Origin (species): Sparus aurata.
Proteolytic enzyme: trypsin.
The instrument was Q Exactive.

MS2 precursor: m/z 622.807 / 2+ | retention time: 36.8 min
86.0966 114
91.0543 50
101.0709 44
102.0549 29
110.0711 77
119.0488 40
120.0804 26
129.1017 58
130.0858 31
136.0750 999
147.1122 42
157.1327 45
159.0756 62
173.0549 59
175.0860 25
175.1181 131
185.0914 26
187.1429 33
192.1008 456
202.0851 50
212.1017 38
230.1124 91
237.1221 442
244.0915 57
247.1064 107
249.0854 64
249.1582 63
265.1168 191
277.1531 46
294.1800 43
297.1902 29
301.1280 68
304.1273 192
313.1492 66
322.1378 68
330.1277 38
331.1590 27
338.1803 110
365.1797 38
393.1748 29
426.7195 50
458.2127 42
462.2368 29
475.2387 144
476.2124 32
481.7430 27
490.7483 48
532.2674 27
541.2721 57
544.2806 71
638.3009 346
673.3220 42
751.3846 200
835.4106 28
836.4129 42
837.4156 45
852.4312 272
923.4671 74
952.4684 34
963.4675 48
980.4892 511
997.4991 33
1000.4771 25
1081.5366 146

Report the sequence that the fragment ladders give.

Precursor: m/z 622.807; charge: 2+; neutral mass: 1243.599 Da.

y-ion ladder, read starting at the C-terminus, from H2O plus a proton (19.018):
y1 175.1181: +156.1003 = R
y2 338.1803: +163.0622 = Y
y3 475.2387: +137.0584 = H
y4 638.3009: +163.0622 = Y
y5 751.3846: +113.0837 = L/I
y6 852.4312: +101.0466 = T
y7 923.4671: +71.0359 = A
y8 980.4892: +57.0221 = G
y9 1081.5366: +101.0474 = T
End of the y ladder to MH+: 163.07 = Y

b series | from N-terminus | start H+ (1.007):
b2 265.1168: +264.1095 = a gap consistent with T + Y
b3 322.1378: +57.0210 = G
b4 393.1748: +71.0370 = A

The peptide matched here is YTGATIYHYR; its mass is calculated as 1243.599 Da. Caveat: nothing in these steps tells L from I.

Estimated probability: 99%
Annotation: imm(Y) 136.0750, y8 980.4892, a2 237.1221, y4 638.3009, y6 852.4312, y5 751.3846, b3-H2O 304.1273, b2 265.1168, y9 1081.5366, y3 475.2387, y1 175.1181, imm(L/I) 86.0966, y2 338.1803, b2-H2O 247.1064, TGA internal 230.1124, imm(H) 110.0711, y7 923.4671, YH internal 301.1280, b3 322.1378, IY-CO internal 249.1582, TG internal 159.0756, y9++ 541.2721, y6++ 426.7195, y8++ 490.7483, y8-NH3 963.4675, IY internal 277.1531, y3-NH3 458.2127, TGA-H2O internal 212.1017, a4 365.1797, b5-H2O 476.2124, y7++ 462.2368, b4 393.1748, y6-NH3 835.4106, y9-H2O++ 532.2674, y8-H2O++ 481.7430, TGAT internal 331.1590